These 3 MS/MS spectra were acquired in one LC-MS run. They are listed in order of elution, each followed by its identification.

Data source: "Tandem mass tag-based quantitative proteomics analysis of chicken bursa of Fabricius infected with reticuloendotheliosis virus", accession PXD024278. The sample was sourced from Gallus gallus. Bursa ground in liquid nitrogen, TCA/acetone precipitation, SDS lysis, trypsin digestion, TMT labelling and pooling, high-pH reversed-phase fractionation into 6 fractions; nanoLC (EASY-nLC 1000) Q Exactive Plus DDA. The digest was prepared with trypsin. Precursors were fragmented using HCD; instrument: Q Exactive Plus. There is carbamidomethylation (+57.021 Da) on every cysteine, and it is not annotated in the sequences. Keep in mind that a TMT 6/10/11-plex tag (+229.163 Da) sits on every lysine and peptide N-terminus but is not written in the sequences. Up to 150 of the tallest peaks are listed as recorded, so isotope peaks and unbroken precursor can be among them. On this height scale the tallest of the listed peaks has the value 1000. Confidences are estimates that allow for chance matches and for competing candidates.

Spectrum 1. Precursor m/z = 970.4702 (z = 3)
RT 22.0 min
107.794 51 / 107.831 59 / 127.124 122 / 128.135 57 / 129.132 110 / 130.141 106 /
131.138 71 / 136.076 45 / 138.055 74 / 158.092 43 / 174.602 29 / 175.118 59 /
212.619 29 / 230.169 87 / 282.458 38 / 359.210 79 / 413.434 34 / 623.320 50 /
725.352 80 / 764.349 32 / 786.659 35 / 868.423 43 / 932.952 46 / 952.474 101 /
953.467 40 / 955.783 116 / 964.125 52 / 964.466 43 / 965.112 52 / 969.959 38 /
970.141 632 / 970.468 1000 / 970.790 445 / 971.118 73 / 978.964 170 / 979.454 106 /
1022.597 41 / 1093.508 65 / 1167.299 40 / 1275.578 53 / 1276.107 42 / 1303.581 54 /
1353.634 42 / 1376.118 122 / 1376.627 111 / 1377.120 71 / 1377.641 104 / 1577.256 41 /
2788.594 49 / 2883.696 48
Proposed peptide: EYTVTEPERDGVASTYTGAYQWR with an M+1 precursor - 90%
Modified residues: only the fixed ones | Molecular formula: C126[13C]4H191N32[15N]O43 | Cleavages seen: 8 of 22 | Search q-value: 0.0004 | Neutral mass: 2908.389 Da (M+1 peak) | Stretches of unproven order: Y2-T3, V4-E6, P7-D10, G11-V12, A13-T15, Y16-G18, A19-W22
Ions assigned: 175.118 [y1]; 1303.581 [y11]; 978.964 [y17²⁺]; 1275.578 [y22²⁺]; 359.210 [b1]; 623.320 [b3]; 952.474 [b6]; 725.352 [b10²⁺]; 932.952 [b15²⁺]; 1093.508 [b18²⁺]; 158.092 [y1-NH3]; 964.125 [precursor-H2O³⁺]; 136.076 [Imm-Y]; 230.169 [tag ion]; 127.124 [tag reporter]; 128.135 [tag reporter]; 129.132 [tag reporter]; 130.141 [tag reporter]; 131.138 [tag reporter]; 964.466 [precursor-H2O³⁺+i]

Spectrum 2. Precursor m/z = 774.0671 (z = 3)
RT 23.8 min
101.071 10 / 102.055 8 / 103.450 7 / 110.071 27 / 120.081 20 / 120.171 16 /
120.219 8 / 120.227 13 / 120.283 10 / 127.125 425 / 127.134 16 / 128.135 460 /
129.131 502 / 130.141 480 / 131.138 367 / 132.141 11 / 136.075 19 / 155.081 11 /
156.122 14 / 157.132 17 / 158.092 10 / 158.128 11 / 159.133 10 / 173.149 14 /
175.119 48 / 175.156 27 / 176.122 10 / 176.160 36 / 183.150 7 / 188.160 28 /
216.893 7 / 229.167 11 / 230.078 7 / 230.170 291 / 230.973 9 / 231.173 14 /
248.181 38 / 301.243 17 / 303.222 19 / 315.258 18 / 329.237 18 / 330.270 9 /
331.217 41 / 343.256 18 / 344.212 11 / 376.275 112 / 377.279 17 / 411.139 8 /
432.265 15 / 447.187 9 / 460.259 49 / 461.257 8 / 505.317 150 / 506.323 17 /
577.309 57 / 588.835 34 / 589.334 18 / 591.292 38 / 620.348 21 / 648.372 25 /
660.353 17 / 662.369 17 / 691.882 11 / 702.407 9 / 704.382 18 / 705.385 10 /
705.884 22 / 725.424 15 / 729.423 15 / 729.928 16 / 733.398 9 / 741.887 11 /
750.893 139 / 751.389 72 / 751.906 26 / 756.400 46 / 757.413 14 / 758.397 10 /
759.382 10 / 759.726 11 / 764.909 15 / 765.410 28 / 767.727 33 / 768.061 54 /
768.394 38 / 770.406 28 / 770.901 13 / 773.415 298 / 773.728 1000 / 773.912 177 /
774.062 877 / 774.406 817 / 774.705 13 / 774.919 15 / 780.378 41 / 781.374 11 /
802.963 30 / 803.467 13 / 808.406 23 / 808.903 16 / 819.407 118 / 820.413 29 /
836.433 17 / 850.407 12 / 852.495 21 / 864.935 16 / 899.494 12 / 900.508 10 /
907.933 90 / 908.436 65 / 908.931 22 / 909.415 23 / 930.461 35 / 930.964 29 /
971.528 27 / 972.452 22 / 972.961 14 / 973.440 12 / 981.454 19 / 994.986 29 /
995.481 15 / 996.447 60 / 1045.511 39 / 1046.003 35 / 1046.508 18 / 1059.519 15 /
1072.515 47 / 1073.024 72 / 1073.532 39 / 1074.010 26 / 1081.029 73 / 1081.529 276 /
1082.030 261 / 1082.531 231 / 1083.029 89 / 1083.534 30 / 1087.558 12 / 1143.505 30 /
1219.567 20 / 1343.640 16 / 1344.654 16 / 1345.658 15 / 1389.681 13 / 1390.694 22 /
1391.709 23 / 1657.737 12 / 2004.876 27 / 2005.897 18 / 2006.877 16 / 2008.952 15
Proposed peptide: TEMLDKFSECDEK with an M+1 precursor - 99%
Modified residues: only the fixed ones | Molecular formula: C91[13C]12H166N19[15N]3O33S2 | Cleavages seen: 12 of 12 | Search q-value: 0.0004 | Neutral mass: 2319.179 Da (M+1 peak) | Stretches of unproven order: none
Ions assigned: 376.275 [y1]; 505.317 [y2]; 620.348 [y3]; 780.378 [y4]; 909.415 [y5]; 996.447 [y6]; 1143.505 [y7]; 750.893 [y8²⁺]; 808.406 [y9²⁺]; 864.935 [y10²⁺]; 930.461 [y11²⁺]; 994.986 [y12²⁺]; 331.217 [b1]; 460.259 [b2]; 591.292 [b3]; 704.382 [b4]; 819.407 [b5]; 588.835 [b6²⁺]; 662.369 [b7²⁺]; 705.884 [b8²⁺]; 770.406 [b9²⁺]; 907.933 [b11²⁺]; 972.452 [b12²⁺]; 741.887 [y8-H2O²⁺]; 303.222 [a1]; 432.265 [a2]; 767.727 [precursor-H2O³⁺]; 768.061 [precursor-NH3³⁺]; 773.728 [precursor³⁺]; 102.055 [Imm-E]; 120.081 [Imm-F]; 230.170 [tag ion]; 127.125 [tag reporter]; 127.134 [tag reporter]; 128.135 [tag reporter]; 129.131 [tag reporter]; 130.141 [tag reporter]; 131.138 [tag reporter]; 132.141 [tag reporter+i]; 231.173 [tag ion+i]; 377.279 [y1+i]; 506.323 [y2+i]; 589.334 [b6²⁺+i]; 705.385 [b4+i]; 751.389 [y8²⁺+i]; 768.394 [precursor-NH3³⁺+i]; 770.901 [b9²⁺+i]; 774.062 [precursor³⁺+i]; 808.903 [y9²⁺+i]; 820.413 [b5+i]; 908.436 [b11²⁺+i]; 908.931 [b11²⁺+2i]; 930.964 [y11²⁺+i]; 972.961 [b12²⁺+i]; 995.481 [y12²⁺+i]

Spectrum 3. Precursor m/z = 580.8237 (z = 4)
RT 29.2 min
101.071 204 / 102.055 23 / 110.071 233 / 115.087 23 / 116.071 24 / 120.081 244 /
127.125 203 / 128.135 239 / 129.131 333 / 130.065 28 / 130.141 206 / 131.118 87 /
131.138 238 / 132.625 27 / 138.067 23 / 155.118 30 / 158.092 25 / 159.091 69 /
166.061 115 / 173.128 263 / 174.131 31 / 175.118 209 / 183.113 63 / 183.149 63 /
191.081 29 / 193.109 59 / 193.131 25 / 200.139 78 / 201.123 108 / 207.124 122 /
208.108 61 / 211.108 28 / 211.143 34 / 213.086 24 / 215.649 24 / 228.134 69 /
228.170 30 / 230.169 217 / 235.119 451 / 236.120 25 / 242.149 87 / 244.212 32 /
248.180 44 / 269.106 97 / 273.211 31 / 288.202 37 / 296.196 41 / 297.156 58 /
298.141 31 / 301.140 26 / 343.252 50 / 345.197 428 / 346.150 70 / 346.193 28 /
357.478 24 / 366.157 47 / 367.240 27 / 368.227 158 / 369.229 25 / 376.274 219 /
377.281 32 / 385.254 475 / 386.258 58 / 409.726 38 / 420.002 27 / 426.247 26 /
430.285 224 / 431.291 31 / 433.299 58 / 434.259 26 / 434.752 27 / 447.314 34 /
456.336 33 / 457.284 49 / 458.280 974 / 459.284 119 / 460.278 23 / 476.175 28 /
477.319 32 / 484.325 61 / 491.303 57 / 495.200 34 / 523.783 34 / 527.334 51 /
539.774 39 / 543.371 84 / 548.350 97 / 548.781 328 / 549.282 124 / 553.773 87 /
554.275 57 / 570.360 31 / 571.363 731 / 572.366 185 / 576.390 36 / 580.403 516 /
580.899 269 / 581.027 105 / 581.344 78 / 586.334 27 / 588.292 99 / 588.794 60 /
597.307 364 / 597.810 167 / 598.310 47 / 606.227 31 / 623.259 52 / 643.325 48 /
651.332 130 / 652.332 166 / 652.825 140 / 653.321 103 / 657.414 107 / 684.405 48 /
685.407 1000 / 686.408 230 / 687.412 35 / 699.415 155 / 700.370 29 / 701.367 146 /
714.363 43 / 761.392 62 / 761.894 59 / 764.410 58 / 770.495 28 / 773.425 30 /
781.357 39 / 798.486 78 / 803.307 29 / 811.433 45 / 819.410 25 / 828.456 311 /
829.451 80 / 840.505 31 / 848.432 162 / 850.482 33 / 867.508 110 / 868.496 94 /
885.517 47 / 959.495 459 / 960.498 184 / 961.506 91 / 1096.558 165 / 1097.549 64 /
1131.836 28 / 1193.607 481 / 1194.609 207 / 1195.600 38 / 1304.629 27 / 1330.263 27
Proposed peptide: DLLNLSLQPHMEQSVPLR with an M+1 precursor - 99%
Modified residues: only the fixed ones | Molecular formula: C99[13C]4H172N27[15N]O30S | Cleavages seen: 15 of 17 | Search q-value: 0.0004 | Neutral mass: 2319.266 Da (M+1 peak) | Stretches of unproven order: L7-Q8, Q13-S14
Ions assigned: 175.118 [y1]; 288.202 [y2]; 385.254 [y3]; 193.131 [y3²⁺]; 484.325 [y4]; 699.415 [y6]; 828.456 [y7]; 959.495 [y8]; 1096.558 [y9]; 548.781 [y9²⁺]; 1193.607 [y10]; 597.307 [y10²⁺]; 761.392 [y13²⁺]; 345.197 [b1]; 458.280 [b2]; 571.363 [b3]; 685.407 [b4]; 798.486 [b5]; 885.517 [b6]; 158.092 [y1-NH3]; 368.227 [y3-NH3]; 811.433 [y7-NH3]; 539.774 [y9-H2O²⁺]; 1304.629 [y11-NH3]; 652.332 [y11-H2O²⁺]; 652.825 [y11-NH3²⁺]; 867.508 [b6-H2O]; 868.496 [b6-NH3]; 430.285 [a2]; 543.371 [a3]; 657.414 [a4]; 770.495 [a5]; 173.128 [internal LS-CO]; 183.113 [internal LS-H2O]; 183.149 [internal PL-CO]; 200.139 [internal LN-CO]; 201.123 [internal LS]; 207.124 [internal PH-CO]; 211.143 [internal PL]; 228.134 [internal LN]; 235.119 [internal PH]; 242.149 [internal LQ]; 269.106 [internal HM]; 366.157 [internal PHM]; 495.200 [internal PHME]; 623.259 [internal PHMEQ]; 101.071 [Imm-Q]; 102.055 [Imm-E]; 110.071 [Imm-H]; 230.169 [tag ion]; 127.125 [tag reporter]; 128.135 [tag reporter]; 129.131 [tag reporter]; 130.141 [tag reporter]; 131.138 [tag reporter]; 174.131 [internal LS-CO+i]; 236.120 [internal PH+i]; 369.229 [y3-NH3+i]; 386.258 [y3+i]; 431.291 [a2+i]; 459.284 [b2+i]; 549.282 [y9²⁺+i]; 572.366 [b3+i]; 597.810 [y10²⁺+i]; 598.310 [y10²⁺+2i]; 653.321 [y11-NH3²⁺+i]; 686.408 [b4+i]; 687.412 [b4+2i]; 761.894 [y13²⁺+i]; 960.498 [y8+i]; 961.506 [y8+2i]; 1194.609 [y10+i]